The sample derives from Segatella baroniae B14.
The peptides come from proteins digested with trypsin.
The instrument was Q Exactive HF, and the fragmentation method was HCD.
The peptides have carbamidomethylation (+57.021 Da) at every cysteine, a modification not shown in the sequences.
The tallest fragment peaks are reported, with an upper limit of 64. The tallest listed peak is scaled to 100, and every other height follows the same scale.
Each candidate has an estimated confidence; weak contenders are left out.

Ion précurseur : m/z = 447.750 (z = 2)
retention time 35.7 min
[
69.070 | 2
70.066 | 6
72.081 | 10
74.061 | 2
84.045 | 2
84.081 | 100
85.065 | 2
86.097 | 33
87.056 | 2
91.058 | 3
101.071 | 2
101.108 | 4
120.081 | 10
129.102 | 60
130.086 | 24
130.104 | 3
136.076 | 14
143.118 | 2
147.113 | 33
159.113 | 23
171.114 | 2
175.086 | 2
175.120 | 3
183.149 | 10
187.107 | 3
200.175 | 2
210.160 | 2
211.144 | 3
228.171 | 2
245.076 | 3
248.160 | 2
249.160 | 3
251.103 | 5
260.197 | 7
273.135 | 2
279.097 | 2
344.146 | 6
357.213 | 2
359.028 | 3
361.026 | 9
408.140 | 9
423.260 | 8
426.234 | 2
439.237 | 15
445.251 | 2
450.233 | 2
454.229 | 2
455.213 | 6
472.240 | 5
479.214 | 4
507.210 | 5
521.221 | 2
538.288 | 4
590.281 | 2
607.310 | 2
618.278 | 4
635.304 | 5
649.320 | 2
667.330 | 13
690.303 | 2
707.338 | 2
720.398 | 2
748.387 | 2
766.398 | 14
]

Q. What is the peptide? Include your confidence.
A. KVEDYIK [99%]

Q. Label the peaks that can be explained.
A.
| m/z | ion |
|---|---|
| 72.081 | Imm-V |
| 84.045 | Imm-E-H2O |
| 84.081 | Imm-K-NH3 |
| 86.097 | Imm-L/I |
| 101.108 | a1 |
| 129.102 | y1-H2O |
| 130.086 | y1-NH3 |
| 130.104 | y1-H2O isotope |
| 136.076 | Imm-Y |
| 147.113 | y1 |
| 200.175 | a2 |
| 210.160 | b2-H2O |
| 211.144 | b2-NH3 |
| 228.171 | b2 |
| 245.076 | internal ED |
| 251.103 | internal DY-CO |
| 260.197 | y2 |
| 279.097 | internal DY |
| 344.146 | internal VED |
| 357.213 | b3 |
| 408.140 | internal EDY |
| 423.260 | y3 |
| 439.237 | precursor-NH3 2+ |
| 454.229 | b4-H2O |
| 455.213 | b4-NH3 |
| 472.240 | b4 |
| 507.210 | internal VEDY |
| 521.221 | internal EDYI |
| 538.288 | y4 |
| 607.310 | a5 |
| 618.278 | b5-NH3 |
| 635.304 | b5 |
| 649.320 | y5-H2O |
| 667.330 | y5 |
| 720.398 | a6 |
| 748.387 | b6 |
| 766.398 | y6 |